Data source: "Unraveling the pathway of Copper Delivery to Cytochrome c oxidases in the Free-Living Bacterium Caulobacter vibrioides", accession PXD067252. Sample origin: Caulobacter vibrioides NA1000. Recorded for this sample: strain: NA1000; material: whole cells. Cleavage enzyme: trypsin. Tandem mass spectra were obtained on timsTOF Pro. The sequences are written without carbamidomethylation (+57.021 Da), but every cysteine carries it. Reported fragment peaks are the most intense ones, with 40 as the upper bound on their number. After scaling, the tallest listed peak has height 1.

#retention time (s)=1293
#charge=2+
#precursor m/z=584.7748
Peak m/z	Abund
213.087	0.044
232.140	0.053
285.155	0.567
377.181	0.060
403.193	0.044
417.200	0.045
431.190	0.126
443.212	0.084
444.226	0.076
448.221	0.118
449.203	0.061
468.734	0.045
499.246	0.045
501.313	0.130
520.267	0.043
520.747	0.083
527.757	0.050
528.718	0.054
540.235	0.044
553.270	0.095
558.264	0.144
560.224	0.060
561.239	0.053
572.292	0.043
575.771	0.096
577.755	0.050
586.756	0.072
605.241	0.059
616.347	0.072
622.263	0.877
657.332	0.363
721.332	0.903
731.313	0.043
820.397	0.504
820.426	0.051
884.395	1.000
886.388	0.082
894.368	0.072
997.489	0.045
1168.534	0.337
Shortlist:
  NGLYVNM[Oxidation]EGR: 99%
Modifications: oxidation on M7 | Molecular formula: C48H77N15O17S | Precursor mass error: +0.7 ppm | Matched intensity: 74% | Source protein: NADH-quinone oxidoreductase (nuoG, A0A0H3C8S6) | Protein's organism: Caulobacter vibrioides | Residues the ladder does not order: N6-E8, G9-R10
What each peak is: 232.14 -> y2+ | 622.26 -> y5+ | 721.33 -> y6+ | 884.40 -> y7+ | 997.49 -> y8+ | 499.25 -> y8++ | 527.76 -> y9++ | 285.16 -> b3+ | 448.22 -> b4+ | 558.26 -> y5-CH4SO+ | 605.24 -> y5-NH3+ | 657.33 -> y6-CH4SO+ | 820.40 -> y7-CH4SO+ | 431.19 -> b4-NH3+ | 575.77 -> precursor-H2O++ | 377.18 -> int YVN